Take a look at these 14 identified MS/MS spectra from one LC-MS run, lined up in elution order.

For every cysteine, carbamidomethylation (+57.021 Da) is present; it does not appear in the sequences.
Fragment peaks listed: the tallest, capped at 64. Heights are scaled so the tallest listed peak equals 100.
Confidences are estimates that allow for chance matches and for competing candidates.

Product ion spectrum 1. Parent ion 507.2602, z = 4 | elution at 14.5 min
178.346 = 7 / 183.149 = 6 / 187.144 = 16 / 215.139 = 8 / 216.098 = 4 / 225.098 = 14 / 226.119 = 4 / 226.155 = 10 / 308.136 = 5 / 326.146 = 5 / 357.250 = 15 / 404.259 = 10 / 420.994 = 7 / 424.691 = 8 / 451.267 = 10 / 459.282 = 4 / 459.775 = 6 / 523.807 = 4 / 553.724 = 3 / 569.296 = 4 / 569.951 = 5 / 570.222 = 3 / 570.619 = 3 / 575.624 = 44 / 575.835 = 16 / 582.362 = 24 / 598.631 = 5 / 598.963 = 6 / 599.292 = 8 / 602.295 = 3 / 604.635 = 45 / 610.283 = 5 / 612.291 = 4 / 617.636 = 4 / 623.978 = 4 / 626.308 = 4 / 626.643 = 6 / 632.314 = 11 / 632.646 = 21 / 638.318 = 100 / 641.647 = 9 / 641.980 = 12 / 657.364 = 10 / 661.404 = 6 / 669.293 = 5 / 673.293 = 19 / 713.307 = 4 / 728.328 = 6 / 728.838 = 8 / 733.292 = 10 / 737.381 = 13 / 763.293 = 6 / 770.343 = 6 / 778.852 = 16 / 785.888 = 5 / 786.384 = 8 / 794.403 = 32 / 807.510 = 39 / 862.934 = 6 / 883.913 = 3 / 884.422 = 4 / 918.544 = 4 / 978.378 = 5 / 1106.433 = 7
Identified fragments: {"187.144": "a2", "215.139": "b2", "216.098": "int SQ", "225.098": "int SH", "226.119": "int QP", "226.155": "int PK", "308.136": "int TSH-H2O", "326.146": "int TSH", "357.250": "y3", "404.259": "y7 2+", "451.267": "int QPKP", "459.775": "y8-NH3 2+", "523.807": "y9-NH3 2+", "575.624": "y14 3+", "575.835": "y10 2+", "582.362": "y5", "604.635": "y15 3+", "638.318": "y16 3+", "657.364": "y11 2+", "661.404": "int PKPQPI", "713.307": "b6", "737.381": "y12 2+", "785.888": "y13-NH3 2+", "786.384": "y13-NH3 2+ 13C", "794.403": "y13 2+", "807.510": "y7", "862.934": "y14 2+", "883.913": "b15 2+", "884.422": "b15 2+ 13C", "918.544": "y8-NH3"}
Proposed sequence: LTSHNCYSQQPKPQPIK [0.99]
Intensity explained: 67%

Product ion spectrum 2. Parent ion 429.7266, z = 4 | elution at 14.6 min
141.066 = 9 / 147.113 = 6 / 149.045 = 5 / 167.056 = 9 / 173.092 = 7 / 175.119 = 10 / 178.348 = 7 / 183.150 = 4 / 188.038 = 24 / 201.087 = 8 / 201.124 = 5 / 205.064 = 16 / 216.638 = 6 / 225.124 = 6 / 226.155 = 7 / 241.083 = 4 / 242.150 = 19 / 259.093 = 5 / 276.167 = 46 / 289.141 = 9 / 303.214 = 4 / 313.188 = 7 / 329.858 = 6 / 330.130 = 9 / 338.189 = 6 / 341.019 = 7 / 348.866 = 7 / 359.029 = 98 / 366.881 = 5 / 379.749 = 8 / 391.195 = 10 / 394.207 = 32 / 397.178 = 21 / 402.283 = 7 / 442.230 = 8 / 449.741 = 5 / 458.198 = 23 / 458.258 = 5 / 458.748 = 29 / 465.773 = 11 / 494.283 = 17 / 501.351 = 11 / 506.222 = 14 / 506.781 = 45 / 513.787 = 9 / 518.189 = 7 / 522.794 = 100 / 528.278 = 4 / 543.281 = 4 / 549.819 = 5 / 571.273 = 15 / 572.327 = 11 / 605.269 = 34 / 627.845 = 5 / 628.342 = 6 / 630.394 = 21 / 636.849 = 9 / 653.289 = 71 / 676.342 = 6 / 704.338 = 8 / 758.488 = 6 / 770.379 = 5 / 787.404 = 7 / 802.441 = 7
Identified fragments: {"175.119": "y1", "216.638": "y3 2+", "338.189": "y8 3+", "394.207": "y6 2+", "449.741": "y7-NH3 2+", "458.198": "b4", "458.258": "y7 2+", "506.781": "y8 2+", "605.269": "b5", "676.342": "a6", "704.338": "b6", "770.379": "y6-NH3", "787.404": "y6"}
Proposed sequence: GREDFVPKPEETRR [0.99]
Intensity explained: 20%

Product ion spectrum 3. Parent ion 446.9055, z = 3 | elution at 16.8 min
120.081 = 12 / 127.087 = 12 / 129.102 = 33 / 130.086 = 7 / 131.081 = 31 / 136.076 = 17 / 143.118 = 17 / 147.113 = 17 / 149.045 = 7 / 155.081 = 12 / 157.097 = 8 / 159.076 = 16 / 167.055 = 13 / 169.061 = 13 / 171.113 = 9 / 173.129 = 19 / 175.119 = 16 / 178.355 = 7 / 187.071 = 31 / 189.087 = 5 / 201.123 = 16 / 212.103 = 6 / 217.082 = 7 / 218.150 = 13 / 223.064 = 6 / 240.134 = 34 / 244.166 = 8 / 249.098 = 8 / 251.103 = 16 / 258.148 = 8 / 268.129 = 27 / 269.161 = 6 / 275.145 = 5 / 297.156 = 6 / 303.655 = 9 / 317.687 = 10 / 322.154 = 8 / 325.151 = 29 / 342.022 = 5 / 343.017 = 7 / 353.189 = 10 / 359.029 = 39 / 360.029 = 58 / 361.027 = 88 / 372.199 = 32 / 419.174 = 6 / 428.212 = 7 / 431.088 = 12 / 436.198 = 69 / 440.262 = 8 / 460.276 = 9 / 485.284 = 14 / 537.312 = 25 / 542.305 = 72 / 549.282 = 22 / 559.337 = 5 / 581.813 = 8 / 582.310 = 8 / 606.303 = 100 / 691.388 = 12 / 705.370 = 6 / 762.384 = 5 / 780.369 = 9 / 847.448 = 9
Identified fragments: {"129.102": "y1-H2O", "130.086": "y1-NH3", "131.081": "a2", "147.113": "y1", "159.076": "b2", "201.123": "y2-NH3", "218.150": "y2", "460.276": "y4", "581.813": "y10-H2O 2+", "582.310": "y10-NH3 2+", "780.369": "b7"}
Proposed sequence: SAQHLNEVEIAK [0.90]
Intensity explained: 14%
Probably co-isolated: EGVGLNM[Oxidation]R (2+), giving y1 175.119, b2 187.071, y2 322.154, y3 436.198, y4 549.282, y5 606.303, y6 705.370

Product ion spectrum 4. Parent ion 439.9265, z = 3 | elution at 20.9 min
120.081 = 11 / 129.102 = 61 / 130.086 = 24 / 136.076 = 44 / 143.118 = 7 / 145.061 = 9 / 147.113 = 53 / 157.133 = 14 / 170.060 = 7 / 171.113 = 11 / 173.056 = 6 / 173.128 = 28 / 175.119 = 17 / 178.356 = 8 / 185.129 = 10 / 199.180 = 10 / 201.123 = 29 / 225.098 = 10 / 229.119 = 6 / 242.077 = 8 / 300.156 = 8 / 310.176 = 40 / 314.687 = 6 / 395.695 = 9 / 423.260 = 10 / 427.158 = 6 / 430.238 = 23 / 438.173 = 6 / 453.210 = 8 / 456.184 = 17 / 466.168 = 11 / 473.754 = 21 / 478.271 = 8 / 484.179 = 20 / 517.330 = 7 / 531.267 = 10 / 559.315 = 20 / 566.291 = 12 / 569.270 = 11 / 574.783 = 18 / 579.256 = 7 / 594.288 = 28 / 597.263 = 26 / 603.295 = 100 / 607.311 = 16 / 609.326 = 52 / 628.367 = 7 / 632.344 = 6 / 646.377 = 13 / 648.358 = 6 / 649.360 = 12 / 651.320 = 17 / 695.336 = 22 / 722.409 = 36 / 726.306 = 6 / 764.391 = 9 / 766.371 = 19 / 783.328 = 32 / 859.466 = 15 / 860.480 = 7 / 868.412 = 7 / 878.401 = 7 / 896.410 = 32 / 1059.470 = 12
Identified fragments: {"129.102": "y1-H2O", "130.086": "y1-NH3", "147.113": "y1", "173.128": "a2", "201.123": "b2", "314.687": "y5-H2O 2+", "517.330": "y4", "628.367": "y5-H2O", "646.377": "y5"}
Proposed sequence: SIKETIEELKK [0.99]
Intensity explained: 20%
Probably co-isolated: IGSDSHIGEIYK (3+), giving b2 171.113, y2 310.176, y3 423.260, b6 597.263, y5 609.326, y6 722.409, y7 859.466, b9 896.410

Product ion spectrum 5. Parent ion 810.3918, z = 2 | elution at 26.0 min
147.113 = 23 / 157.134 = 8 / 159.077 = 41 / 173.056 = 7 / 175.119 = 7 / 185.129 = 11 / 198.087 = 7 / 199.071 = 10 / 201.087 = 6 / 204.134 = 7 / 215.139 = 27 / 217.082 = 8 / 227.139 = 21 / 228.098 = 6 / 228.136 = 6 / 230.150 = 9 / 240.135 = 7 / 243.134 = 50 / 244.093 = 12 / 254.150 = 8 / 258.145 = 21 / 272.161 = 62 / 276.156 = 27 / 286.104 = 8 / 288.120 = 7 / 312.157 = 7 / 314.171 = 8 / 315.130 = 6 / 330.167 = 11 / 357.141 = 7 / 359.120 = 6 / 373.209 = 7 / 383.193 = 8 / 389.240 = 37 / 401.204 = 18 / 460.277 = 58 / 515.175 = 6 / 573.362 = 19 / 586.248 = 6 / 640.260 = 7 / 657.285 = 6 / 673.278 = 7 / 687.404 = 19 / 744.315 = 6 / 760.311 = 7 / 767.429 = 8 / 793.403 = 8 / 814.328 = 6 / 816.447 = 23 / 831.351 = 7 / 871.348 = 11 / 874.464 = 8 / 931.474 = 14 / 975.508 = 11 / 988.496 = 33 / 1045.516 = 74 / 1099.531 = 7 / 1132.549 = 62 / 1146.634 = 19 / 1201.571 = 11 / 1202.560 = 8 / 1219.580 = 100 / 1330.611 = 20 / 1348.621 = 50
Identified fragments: {"147.113": "y1", "157.134": "int AI-CO", "159.077": "b2", "173.056": "int GD", "185.129": "int AI", "199.071": "int ES-H2O", "215.139": "int IE-CO", "217.082": "int ES", "228.136": "int NL", "243.134": "int IE", "244.093": "int EN", "254.150": "b3-H2O", "258.145": "y2-H2O", "272.161": "b3", "276.156": "y2", "312.157": "int IES-H2O", "314.171": "int AIE", "330.167": "int IES", "359.120": "int DEN", "373.209": "a4", "383.193": "b4-H2O", "389.240": "y3", "401.204": "b4", "460.277": "y4", "573.362": "y5", "687.404": "y6", "816.447": "y7", "931.474": "y8", "988.496": "y9", "1045.516": "y10", "1132.549": "y11", "1201.571": "y12-H2O", "1202.560": "y12-NH3", "1219.580": "y12", "1330.611": "y13-H2O", "1348.621": "y13"}
Proposed sequence: SAIESSGGDENLALEK [0.99]
Intensity explained: 80%

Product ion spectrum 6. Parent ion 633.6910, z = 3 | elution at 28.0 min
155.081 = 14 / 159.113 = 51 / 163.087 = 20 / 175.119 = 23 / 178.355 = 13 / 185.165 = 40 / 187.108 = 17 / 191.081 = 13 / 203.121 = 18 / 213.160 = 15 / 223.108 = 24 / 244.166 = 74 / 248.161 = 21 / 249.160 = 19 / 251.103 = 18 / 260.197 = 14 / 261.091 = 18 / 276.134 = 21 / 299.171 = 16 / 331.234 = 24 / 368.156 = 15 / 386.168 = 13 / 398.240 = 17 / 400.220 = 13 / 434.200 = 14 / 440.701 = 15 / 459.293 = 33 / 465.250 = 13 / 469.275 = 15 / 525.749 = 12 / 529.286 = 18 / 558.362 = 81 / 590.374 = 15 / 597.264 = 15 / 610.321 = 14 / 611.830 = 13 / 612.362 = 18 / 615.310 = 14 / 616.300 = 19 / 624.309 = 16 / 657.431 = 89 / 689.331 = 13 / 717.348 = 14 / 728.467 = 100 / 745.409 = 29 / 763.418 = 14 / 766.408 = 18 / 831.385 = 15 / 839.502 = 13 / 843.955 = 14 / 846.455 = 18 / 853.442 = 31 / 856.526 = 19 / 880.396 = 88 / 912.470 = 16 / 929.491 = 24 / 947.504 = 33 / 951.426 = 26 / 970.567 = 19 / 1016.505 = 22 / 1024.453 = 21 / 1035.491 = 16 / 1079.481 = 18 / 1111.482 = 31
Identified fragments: {"185.165": "a2", "213.160": "b2", "260.197": "y2", "299.171": "int QAV", "331.234": "y3", "398.240": "int QAVV", "400.220": "int KDGV", "459.293": "y4", "465.250": "b9 2+", "558.362": "y5", "657.431": "y6", "728.467": "y7", "839.502": "y8-NH3", "843.955": "y16 2+", "856.526": "y8", "912.470": "b9-NH3", "929.491": "b9", "970.567": "y9"}
Proposed sequence: VLKDGVTSENQAVVQAIK [0.99]
Intensity explained: 36%

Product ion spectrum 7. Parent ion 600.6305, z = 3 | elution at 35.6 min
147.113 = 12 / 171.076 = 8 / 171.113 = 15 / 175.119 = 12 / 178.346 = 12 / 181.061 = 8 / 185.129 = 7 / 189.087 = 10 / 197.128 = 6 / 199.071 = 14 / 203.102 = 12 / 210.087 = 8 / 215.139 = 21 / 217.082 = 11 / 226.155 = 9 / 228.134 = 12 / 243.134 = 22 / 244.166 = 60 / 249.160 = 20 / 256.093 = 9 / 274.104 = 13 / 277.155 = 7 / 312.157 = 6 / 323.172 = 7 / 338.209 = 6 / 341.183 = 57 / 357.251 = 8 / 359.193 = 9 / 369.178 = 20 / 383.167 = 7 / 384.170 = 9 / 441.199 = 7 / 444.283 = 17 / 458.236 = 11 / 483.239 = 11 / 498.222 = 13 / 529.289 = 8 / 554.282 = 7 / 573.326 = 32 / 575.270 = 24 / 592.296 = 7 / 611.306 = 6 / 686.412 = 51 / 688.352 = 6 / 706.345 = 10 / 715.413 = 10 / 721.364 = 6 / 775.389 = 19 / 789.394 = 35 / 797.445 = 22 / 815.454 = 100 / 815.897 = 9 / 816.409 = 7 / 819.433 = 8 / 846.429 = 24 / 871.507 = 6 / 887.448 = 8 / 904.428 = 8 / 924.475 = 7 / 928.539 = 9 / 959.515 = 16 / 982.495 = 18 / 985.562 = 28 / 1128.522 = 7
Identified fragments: {"171.113": "b2", "175.119": "y1", "228.134": "b3", "458.236": "y4", "721.364": "y13 2+", "789.394": "y7", "904.428": "y8", "1128.522": "y10"}
Proposed sequence: GLGMTVISHDPYAPADR [0.90]
Intensity explained: 11%
Probably co-isolated: ESGIELESLPK (2+), giving y1 147.113, b2 217.082, y2 244.166, b3 274.104, y3 357.251, y4 444.283, y5 573.326, y6 686.412, y7 815.454, y8 928.539, y9 985.562

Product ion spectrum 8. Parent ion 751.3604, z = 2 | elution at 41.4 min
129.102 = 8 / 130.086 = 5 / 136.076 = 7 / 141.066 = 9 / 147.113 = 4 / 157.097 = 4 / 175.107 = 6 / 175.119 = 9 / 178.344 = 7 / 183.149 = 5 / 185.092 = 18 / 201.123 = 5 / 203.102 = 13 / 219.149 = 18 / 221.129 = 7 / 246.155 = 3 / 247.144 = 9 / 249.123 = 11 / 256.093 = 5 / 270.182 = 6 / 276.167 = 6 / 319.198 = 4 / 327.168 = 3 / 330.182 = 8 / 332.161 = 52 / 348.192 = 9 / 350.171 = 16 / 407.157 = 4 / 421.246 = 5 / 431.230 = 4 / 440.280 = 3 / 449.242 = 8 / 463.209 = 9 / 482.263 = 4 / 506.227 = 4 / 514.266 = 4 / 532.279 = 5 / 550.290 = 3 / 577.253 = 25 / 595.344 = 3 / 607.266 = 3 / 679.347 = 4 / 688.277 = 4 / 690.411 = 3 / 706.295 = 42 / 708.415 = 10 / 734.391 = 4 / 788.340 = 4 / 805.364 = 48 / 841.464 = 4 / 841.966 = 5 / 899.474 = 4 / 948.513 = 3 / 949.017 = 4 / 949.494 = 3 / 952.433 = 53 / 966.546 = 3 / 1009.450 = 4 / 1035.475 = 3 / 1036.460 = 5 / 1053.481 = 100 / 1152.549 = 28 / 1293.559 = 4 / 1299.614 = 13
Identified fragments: {"175.107": "a2", "175.119": "y1", "185.092": "b2-H2O", "201.123": "int VT", "203.102": "b2", "219.149": "int FV-CO", "221.129": "int TF-CO", "246.155": "y2", "247.144": "int FV", "249.123": "int TF", "330.182": "int TFV-H2O", "332.161": "b3-H2O", "348.192": "int TFV", "350.171": "b3", "421.246": "a4", "431.230": "b4-H2O", "449.242": "b4", "463.209": "y4", "532.279": "b5-H2O", "550.290": "b5", "577.253": "y5", "679.347": "b6-H2O", "706.295": "y6", "788.340": "y7-NH3", "805.364": "y7", "952.433": "y8", "1035.475": "y9-H2O", "1036.460": "y9-NH3", "1053.481": "y9", "1152.549": "y10", "1299.614": "y11"}
Proposed sequence: TTFVTFVENGCAR [0.99]
Intensity explained: 78%

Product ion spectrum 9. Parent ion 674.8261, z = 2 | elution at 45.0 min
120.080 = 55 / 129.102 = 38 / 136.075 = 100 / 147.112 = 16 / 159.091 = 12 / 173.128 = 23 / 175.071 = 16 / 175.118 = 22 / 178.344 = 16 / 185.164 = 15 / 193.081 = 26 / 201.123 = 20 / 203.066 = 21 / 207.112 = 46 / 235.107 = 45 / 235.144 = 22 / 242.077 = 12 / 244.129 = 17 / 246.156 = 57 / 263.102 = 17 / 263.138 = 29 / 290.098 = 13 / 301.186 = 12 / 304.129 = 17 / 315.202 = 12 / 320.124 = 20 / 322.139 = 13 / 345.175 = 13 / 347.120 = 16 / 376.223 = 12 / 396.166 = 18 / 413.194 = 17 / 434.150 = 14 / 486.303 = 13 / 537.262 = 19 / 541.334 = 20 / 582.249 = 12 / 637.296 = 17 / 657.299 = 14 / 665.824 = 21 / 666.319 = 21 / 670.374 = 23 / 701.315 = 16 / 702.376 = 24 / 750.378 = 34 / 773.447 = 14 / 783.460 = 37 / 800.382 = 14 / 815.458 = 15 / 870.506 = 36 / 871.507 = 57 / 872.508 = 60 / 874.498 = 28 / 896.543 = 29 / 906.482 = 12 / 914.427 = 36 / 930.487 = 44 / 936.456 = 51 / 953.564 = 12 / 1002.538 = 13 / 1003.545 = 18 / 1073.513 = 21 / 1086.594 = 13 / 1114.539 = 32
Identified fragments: {"120.080": "imm(F)", "129.102": "y1-H2O", "136.075": "imm(Y)", "147.112": "y1", "207.112": "a2", "235.107": "b2", "304.129": "b3-H2O", "322.139": "b3", "665.824": "parent-H2O 2+", "701.315": "y5", "800.382": "y6", "914.427": "y7", "1114.539": "y9"}
Proposed sequence: YASINVEDFYK [0.95]
Intensity explained: 28%
Probably co-isolated: QFHWLFEDAR (2+), giving y1 175.118, y2 246.156, b3 413.194, y5 637.296, y6 750.378, y7 936.456, y8 1073.513

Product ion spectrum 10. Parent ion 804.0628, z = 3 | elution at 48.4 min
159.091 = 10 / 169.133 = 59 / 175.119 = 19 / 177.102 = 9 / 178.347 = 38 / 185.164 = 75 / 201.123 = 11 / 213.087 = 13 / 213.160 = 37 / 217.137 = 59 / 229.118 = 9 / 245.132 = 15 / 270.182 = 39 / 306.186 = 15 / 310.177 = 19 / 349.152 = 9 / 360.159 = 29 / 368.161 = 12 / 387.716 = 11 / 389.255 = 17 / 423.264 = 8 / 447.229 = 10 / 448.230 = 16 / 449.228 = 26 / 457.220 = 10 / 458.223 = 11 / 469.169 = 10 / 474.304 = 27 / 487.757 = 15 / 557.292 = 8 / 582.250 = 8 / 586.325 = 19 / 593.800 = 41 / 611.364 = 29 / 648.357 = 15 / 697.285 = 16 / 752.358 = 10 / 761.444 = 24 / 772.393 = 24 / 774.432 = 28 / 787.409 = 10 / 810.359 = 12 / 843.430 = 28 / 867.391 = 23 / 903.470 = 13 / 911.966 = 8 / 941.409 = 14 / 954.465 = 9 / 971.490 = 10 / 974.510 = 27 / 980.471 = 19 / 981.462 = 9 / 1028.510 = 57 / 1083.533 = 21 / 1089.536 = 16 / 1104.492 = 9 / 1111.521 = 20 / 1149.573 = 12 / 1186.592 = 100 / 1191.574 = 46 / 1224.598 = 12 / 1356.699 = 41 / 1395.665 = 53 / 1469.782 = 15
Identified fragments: {"175.119": "y1", "217.137": "a2", "245.132": "b2", "306.186": "y5 2+", "360.159": "b3", "387.716": "y6 2+", "469.169": "int DSEH", "474.304": "y4", "487.757": "y8 2+", "593.800": "y10 2+", "611.364": "y5", "774.432": "y6", "903.470": "y7", "911.966": "y16 2+", "941.409": "b8", "974.510": "y8", "1083.533": "y19 2+", "1089.536": "y9", "1111.521": "b10", "1186.592": "y10", "1224.598": "b11", "1356.699": "y12", "1469.782": "y13"}
Proposed sequence: LMDIDSEHLGIPDAEYHSIVR [0.99]
Intensity explained: 41%
Probably co-isolated: IVGFYGQAGEYLYK (2+), giving b2 213.160, b3 270.182, y2 310.177, y3 423.264, y4 586.325, y6 772.393, y7 843.430, y8 971.490, y9 1028.510, y10 1191.574, y12 1395.665

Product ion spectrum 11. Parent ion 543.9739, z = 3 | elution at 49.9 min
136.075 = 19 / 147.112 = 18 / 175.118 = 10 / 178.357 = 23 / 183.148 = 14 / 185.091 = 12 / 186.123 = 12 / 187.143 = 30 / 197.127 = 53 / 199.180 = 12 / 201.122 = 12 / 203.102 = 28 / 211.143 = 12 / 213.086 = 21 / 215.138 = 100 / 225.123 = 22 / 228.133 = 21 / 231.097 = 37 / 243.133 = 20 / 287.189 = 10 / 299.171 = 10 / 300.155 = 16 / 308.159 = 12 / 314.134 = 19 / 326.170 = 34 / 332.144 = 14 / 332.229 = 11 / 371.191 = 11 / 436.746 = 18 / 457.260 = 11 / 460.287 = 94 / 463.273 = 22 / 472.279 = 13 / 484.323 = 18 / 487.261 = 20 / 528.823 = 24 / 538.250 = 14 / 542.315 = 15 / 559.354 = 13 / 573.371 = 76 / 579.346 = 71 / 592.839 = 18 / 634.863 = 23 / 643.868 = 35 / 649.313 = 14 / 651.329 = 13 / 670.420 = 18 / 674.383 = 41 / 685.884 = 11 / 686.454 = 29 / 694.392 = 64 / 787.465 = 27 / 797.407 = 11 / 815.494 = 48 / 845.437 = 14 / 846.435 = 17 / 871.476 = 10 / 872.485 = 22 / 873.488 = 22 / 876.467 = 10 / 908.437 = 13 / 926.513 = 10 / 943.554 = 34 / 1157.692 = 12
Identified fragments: {"147.112": "y1", "186.123": "int GK", "203.102": "int TE-CO", "213.086": "int TE-H2O", "215.138": "a2", "225.123": "b2-H2O", "231.097": "int TE", "243.133": "b2", "287.189": "y6 2+", "299.171": "int IGAG", "314.134": "int TET-H2O", "326.170": "b3-H2O", "332.144": "int TET", "332.229": "y3", "371.191": "int LQE", "460.287": "y5", "463.273": "y9-H2O 2+", "472.279": "y9 2+", "528.823": "y10 2+", "573.371": "y6", "579.346": "y11 2+", "634.863": "y12-H2O 2+", "643.868": "y12 2+", "685.884": "y13-NH3 2+", "686.454": "y7", "694.392": "y13 2+", "797.407": "b7-H2O", "815.494": "y8", "943.554": "y9", "1157.692": "y11"}
Proposed sequence: ELTETLQEIIGAGKK [0.99]
Intensity explained: 61%

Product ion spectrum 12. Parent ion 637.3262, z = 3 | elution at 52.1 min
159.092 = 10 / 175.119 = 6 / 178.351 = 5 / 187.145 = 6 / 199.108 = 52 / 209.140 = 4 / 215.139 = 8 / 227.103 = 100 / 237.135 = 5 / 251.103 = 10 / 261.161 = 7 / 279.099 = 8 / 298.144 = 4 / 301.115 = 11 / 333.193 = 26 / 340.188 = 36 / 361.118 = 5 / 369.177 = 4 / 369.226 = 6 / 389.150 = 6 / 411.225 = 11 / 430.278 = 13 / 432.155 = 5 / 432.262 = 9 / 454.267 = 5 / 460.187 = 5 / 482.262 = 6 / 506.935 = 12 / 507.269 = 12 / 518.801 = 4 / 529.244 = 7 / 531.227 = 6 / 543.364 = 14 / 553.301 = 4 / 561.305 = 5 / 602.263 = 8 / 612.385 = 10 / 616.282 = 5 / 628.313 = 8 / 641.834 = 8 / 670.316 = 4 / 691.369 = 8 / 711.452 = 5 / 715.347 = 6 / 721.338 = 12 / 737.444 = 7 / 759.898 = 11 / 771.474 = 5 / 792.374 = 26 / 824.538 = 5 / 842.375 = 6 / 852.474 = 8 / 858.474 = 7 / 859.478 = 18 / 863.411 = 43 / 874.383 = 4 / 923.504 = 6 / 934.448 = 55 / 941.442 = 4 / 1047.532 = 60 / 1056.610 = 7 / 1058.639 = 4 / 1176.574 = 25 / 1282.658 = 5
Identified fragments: {"175.119": "y1", "251.103": "a2", "279.099": "b2", "369.226": "y7 2+", "430.278": "y4", "506.935": "y14 3+", "507.269": "y14 3+ 13C", "518.801": "y10 2+", "529.244": "b4", "543.364": "y5", "628.313": "b5", "641.834": "y12 2+", "691.369": "y13 2+", "737.444": "y7", "759.898": "y14 2+", "852.474": "y8", "874.383": "b7", "923.504": "y9", "1282.658": "y12"}
Proposed sequence: DYIHVMDLADGHIAALR [0.99]
Intensity explained: 19%

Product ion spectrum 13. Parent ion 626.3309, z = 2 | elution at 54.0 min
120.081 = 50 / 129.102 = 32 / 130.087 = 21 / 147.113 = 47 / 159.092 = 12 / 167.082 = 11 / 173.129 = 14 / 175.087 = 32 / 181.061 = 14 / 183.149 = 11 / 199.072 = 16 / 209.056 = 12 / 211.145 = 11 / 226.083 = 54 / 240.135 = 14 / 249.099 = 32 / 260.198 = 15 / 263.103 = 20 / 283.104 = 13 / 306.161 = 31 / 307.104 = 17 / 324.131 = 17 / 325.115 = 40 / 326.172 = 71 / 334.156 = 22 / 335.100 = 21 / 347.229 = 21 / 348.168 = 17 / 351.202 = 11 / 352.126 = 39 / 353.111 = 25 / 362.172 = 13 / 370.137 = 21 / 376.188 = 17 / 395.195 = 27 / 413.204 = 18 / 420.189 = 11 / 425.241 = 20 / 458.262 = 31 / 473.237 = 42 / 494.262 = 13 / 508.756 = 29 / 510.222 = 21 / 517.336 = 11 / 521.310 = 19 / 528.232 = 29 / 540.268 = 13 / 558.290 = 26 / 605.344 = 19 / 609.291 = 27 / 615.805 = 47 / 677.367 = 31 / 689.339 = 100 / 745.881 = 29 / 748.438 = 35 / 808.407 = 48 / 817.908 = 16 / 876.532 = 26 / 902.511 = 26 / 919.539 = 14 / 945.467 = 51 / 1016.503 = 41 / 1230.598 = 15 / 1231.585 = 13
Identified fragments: {"120.081": "imm(F)", "129.102": "y1-H2O", "130.087": "y1-NH3", "147.113": "y1", "159.092": "imm(W)", "249.099": "b2", "348.168": "b3", "458.262": "y4"}
Proposed sequence: [Gln->pyro-Glu]-QHVFWIPVDK [0.90]
Intensity explained: 15%
Probably co-isolated: ENGSLFDVAHMCGLSLK (3+), giving y2 260.198, y3 347.229, y5 517.336, y6 677.367, y7 808.407, y8 945.467, y9 1016.503, y11 1230.598

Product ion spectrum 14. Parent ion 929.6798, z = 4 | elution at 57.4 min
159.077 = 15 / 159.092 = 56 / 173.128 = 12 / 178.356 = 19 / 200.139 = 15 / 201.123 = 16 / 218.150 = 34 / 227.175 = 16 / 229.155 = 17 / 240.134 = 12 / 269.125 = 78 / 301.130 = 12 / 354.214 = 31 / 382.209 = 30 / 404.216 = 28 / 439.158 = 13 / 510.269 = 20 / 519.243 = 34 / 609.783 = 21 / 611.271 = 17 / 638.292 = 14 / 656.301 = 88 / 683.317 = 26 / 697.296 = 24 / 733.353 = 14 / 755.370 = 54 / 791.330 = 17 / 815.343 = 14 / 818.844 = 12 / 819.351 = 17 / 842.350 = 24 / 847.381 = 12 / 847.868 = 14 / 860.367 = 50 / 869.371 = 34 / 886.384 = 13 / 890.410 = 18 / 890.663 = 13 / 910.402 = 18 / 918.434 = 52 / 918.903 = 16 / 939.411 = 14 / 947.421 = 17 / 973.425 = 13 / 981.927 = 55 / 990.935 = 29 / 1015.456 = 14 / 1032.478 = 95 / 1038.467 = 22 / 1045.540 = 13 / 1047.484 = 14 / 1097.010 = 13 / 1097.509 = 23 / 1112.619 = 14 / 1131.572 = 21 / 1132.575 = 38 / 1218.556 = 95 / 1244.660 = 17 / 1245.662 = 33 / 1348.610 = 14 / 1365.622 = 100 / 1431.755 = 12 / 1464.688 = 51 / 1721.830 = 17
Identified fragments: {"159.077": "b2", "159.092": "imm(W)", "200.139": "y2-H2O", "201.123": "y2-NH3", "218.150": "y2", "269.125": "int PGN", "301.130": "int WN", "382.209": "int PGNI", "404.216": "y4", "439.158": "int HEGD", "510.269": "int PGNIQ", "519.243": "y5", "609.783": "y10 2+", "638.292": "y6-H2O", "656.301": "y6", "683.317": "y11 2+", "755.370": "y7", "860.367": "b16-H2O 2+", "869.371": "b16 2+", "918.434": "y8", "1015.456": "y9-NH3", "1032.478": "y9", "1218.556": "y10", "1348.610": "y11-NH3", "1365.622": "y11", "1464.688": "y12", "1721.830": "y15"}
Proposed sequence: ASPGNIQGCDLHEGDWGTVGSIVFWNYVHDGEAK [0.90]
Intensity explained: 61%

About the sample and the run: Species of origin: Arabidopsis thaliana. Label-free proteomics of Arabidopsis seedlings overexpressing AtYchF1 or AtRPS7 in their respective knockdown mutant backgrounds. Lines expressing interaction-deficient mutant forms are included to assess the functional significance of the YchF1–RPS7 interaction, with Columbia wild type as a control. The sample: material: whole seedlings; time: 11 days old. Proteolysis was carried out with trypsin. Instrument: Orbitrap Fusion Lumos, HCD.